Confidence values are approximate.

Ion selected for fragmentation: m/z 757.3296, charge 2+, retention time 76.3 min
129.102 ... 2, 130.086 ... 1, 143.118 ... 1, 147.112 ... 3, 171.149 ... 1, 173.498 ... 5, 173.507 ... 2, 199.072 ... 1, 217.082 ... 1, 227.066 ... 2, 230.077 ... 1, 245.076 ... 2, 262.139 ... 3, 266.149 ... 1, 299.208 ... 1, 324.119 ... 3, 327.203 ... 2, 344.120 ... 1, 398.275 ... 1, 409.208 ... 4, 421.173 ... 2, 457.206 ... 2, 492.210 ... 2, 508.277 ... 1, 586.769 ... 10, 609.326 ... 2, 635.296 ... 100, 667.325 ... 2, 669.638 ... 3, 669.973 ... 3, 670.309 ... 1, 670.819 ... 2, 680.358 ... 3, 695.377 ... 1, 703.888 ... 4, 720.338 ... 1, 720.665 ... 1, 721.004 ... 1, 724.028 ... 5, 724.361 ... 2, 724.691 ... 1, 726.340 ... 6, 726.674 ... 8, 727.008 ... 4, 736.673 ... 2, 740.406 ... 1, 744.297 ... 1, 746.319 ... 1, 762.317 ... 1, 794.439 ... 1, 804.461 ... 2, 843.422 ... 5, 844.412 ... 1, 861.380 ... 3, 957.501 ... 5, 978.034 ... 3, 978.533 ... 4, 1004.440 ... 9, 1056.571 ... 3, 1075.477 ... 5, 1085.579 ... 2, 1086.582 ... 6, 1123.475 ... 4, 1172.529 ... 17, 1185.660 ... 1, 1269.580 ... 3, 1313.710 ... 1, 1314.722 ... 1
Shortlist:
1) EDPPAC[Carboxymethyl]YATVFDK, confident, 99%
Mods: carboxymethylation on C6
Calculated mass: 1512.6443 Da
Bonds covered: 11 of 12
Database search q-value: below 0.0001
Peak assignments: 129.102 -> y1-H2O, 130.086 -> y1-NH3, 147.112 -> y1, 217.082 -> a2, 227.066 -> b2-H2O, 245.076 -> b2, 262.139 -> y2, 266.149 -> int. PPA, 324.119 -> b3-H2O, 409.208 -> y3, 421.173 -> b4-H2O, 492.210 -> b5-H2O, 508.277 -> y4, 586.769 -> y10++, 609.326 -> y5, 635.296 -> y11++, 680.358 -> y6, 843.422 -> y7, 1004.440 -> y8, 1075.477 -> y9, 1172.529 -> y10, 1269.580 -> y11

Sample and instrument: Taxon: Sus scrofa. Sample details: material: vocal fold; treatment: native (not decellularized). Digestion was done with trypsin. The experiment used Orbitrap Fusion as its mass spectrometer.